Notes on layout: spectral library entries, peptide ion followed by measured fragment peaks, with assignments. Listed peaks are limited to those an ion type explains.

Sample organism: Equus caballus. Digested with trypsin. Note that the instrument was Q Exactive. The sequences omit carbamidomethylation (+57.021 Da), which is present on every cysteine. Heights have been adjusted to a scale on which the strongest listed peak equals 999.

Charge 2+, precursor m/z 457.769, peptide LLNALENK
199.181 / 999 a_2
261.156 / 437 y_2
299.171 / 306 internal LNA
227.175 / 227 b_2
372.188 / 226 y_3-H2O
503.283 / 149 y_4
390.198 / 148 y_3
147.113 / 145 y_1
244.129 / 134 y_2-NH3
574.320 / 113 y_5
130.086 / 88 y_1-NH3
671.337 / 84 y_6-NH3
428.213 / 76 internal NALE
801.447 / 56 y_7
243.146 / 55 y_2-H2O
341.218 / 50 b_3
373.171 / 35 y_3-NH3
Estimated confidence: 0.99

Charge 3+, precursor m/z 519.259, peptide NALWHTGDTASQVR
158.092 / 999 a_2
489.278 / 811 y_4
934.459 / 572 y_9
175.119 / 416 y_1
661.363 / 398 y_6
833.412 / 394 y_8
186.087 / 329 b_2
560.316 / 307 y_5
159.091 / 303 imm W
402.245 / 166 y_3
916.449 / 138 y_9-H2O
274.187 / 137 y_2
1071.517 / 127 y_10
257.161 / 123 y_2-NH3
437.231 / 115 internal LWH
1053.510 / 110 y_10-H2O
299.170 / 96 b_3
776.392 / 95 y_7
411.163 / 95 internal HTGD
472.252 / 72 y_4-NH3
385.219 / 71 y_3-NH3
282.145 / 68 b_3-NH3
Estimated confidence: 0.99

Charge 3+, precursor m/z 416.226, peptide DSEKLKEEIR
288.203 / 999 y_2
546.289 / 863 y_4
175.119 / 655 y_1
674.384 / 628 y_5
175.072 / 618 a_2
787.468 / 511 y_6
240.134 / 438 internal EK-H2O
528.278 / 190 y_4-H2O
189.087 / 180 internal SE-CO
203.066 / 137 b_2
242.186 / 135 internal KL
158.092 / 134 y_1-NH3
371.229 / 121 internal EKL
353.218 / 121 internal EKL-H2O
258.145 / 117 internal EK
185.056 / 102 b_2-H2O
271.176 / 101 y_2-NH3
399.235 / 100 y_3-H2O
458.259 / 78 internal SEKL
915.558 / 72 y_7
259.092 / 66 internal EE
217.082 / 62 internal SE
573.288 / 58 b_5
199.071 / 55 internal SE-H2O
657.355 / 53 y_5-NH3
370.281 / 49 internal KLK
241.082 / 27 internal EE-H2O
Estimated confidence: 0.99

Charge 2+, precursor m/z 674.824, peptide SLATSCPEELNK
173.129 / 999 a_2
201.123 / 444 b_2
729.378 / 286 y_6
356.145 / 179 internal PEE
272.160 / 103 b_3
261.156 / 90 y_2
469.230 / 85 internal PEEL
133.043 / 85 imm C(cam)
503.283 / 84 y_4
227.102 / 82 internal PE
147.113 / 73 y_1
889.404 / 66 y_7
173.092 / 65 internal AT
374.239 / 60 y_3
976.434 / 56 y_8
1148.523 / 53 y_10
228.135 / 51 internal LN
1077.483 / 51 y_9
199.108 / 49 internal PE-CO
244.166 / 45 a_3
244.128 / 43 y_2-NH3
145.097 / 24 internal AT-CO
130.087 / 24 y_1-NH3
155.081 / 23 internal AT-H2O
Estimated confidence: 0.99

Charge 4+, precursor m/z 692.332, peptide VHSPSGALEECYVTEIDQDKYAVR
136.076 / 999 imm Y
636.309 / 310 b_7
175.119 / 272 y_1
994.497 / 253 y_8
231.098 / 215 internal TE
133.043 / 179 imm C(cam)
237.135 / 173 b_2
296.106 / 170 internal CY-CO
636.380 / 151 y_5
1337.672 / 146 y_11
324.167 / 138 b_3
215.139 / 136 internal LE-CO
749.391 / 126 b_8
618.298 / 121 b_7-H2O
235.144 / 119 internal YV-CO
508.288 / 116 y_4
879.464 / 114 y_7
216.098 / 106 internal SGA
201.123 / 105 internal VT
1236.614 / 95 y_10
243.134 / 92 internal LE
751.405 / 91 y_6
1107.577 / 86 y_9
345.224 / 84 y_3
324.101 / 81 internal CY
878.434 / 77 b_9
290.080 / 76 internal EC
259.093 / 76 internal EE
203.103 / 74 internal TE-CO
241.082 / 74 internal EE-H2O
263.139 / 70 internal YV
173.129 / 43 internal VT-CO
Estimated confidence: 0.99

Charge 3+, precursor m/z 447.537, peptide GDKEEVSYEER
136.076 / 999 imm Y
175.119 / 791 y_1
304.162 / 645 y_2
433.204 / 556 y_3
683.300 / 518 y_5
596.267 / 371 y_4
559.237 / 211 b_5
158.092 / 209 y_1-NH3
412.184 / 189 b_4-H2O
415.194 / 169 y_3-H2O
430.193 / 145 b_4
283.140 / 127 b_3-H2O
173.056 / 101 b_2
287.136 / 79 y_2-NH3
286.152 / 74 y_2-H2O
541.226 / 68 b_5-H2O
665.290 / 62 y_5-H2O
301.151 / 58 b_3
Estimated confidence: 0.99